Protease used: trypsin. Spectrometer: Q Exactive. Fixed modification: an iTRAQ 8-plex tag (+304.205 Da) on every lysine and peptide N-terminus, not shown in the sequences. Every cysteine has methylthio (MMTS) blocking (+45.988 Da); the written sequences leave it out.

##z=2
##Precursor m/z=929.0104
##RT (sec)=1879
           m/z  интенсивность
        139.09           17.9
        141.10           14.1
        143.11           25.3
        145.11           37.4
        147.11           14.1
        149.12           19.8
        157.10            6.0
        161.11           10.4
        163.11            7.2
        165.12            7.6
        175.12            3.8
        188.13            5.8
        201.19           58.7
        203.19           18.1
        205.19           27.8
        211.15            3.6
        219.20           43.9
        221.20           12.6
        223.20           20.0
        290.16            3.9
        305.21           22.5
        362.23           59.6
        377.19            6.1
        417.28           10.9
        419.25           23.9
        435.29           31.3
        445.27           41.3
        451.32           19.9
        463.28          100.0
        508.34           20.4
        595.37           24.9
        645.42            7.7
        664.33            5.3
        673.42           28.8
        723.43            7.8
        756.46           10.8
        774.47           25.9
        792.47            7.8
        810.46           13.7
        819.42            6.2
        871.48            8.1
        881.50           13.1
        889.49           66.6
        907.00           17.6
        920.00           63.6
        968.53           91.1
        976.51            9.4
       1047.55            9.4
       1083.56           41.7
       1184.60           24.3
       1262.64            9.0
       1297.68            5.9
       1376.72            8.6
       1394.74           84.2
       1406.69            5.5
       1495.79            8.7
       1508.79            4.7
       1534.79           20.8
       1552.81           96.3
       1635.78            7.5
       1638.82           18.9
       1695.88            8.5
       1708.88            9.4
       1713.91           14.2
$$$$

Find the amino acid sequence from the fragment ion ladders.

Precursor m/z = 929.0104, charge = 2+, neutral mass = 1856.006 Da.

The y ladder begins at 19.018 (water plus a proton) and is read from the C-terminus:
y1 451.32: +432.30 = K(+304.21)
y2 508.34: +57.02 = G
y3 595.37: +87.03 = S
y4 723.43: +128.06 = Q
y5 810.46: +87.03 = S
y6 881.50: +71.04 = A
y7 968.53: +87.03 = S
y8 1083.56: +115.03 = a mass that would fit D
y9 1184.60: +101.04 = T
y10 1297.68: +113.08 = L/I
y11 1394.74: +97.06 = P
y12 1495.79: +101.05 = T
How far from the last y ion to MH+? 361.22 = G with the terminal +304.21

b fragments, read from the N-terminus, starting with one proton (1.007):
b1 362.23: +361.22 = G with the terminal +304.21
b2 463.28: +101.05 = T
b4 673.42: +210.14 = a gap (could be L/I + P, in either order)
b5 774.47: +101.05 = T
b6 889.49: +115.02 = a mass that would fit D
b8 1047.55: +158.06 = a gap (could be A + S, or G + T, in either order)
b10 1262.64: +215.09 = a gap (could be N + T, or Q + S, in either order)
b12 1406.69: +144.05 = a gap (could be G + S, in either order)
Last b -> MH+ - H2O (whole peptide): 432.31 = K(+304.21)

These singly charged ions give only part of the sequence: GTPLT(115.02 Da)SASQSGK. Mass does not tell L from I, so L stands for either.

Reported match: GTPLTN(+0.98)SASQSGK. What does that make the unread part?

115.02 = N(+0.98) (calculated 115.027)
Peptide mass: 1856.010 Da (calculated).

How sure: 99%
Identified fragments: 463.28 (b2); 968.53 (y7); 1394.74 (y11); 889.49 (b6); 920.00 (precursor-H2O++); 362.23 (b1); 1083.56 (y8); 445.27 (b2-H2O); 435.29 (a2); 673.42 (b4); 774.47 (b5); 595.37 (y3); 1184.60 (y9); 305.21 (tag ion); 508.34 (y2); 451.32 (y1); 810.46 (y5); 881.50 (y6); 756.46 (b5-H2O); 1047.55 (b8); 1262.64 (b10); 1495.79 (y12); 1376.72 (y11-H2O); 871.48 (b6-H2O); 723.43 (y4); 645.42 (a4); 1297.68 (y10); 1406.69 (b12)